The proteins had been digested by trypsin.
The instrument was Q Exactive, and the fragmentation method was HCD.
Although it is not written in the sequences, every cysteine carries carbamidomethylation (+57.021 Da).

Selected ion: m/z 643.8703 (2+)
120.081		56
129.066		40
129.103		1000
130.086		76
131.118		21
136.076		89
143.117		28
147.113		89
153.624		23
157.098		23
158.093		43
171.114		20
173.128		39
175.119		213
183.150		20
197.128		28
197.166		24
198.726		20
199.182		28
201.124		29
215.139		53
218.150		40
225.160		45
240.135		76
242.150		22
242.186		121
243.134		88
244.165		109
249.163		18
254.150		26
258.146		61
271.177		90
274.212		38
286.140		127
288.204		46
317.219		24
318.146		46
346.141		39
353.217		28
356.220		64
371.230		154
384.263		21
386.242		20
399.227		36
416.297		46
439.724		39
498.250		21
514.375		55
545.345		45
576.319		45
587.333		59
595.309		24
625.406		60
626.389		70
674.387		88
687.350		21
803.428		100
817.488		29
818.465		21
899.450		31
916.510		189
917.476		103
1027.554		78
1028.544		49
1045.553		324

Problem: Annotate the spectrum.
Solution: 129.103 = y1-H2O, 1045.553 = y8, 916.510 = y7, 371.230 = b3, 242.186 = b2, 803.428 = y6, 147.113 = y1, 674.387 = y5, 1027.554 = y8-H2O, 130.086 = y1-NH3, 587.333 = y9²⁺, 1028.544 = y8-NH3, 416.297 = y3, 545.345 = y4, 225.160 = b2-NH3, 353.217 = b3-H2O

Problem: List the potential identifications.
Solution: LKELEEEIRK (0.99)

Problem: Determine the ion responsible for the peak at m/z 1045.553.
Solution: m/z 1045.553 is assigned as y8, that is, the last 8 residues (ELEEEIRK), charge 1+.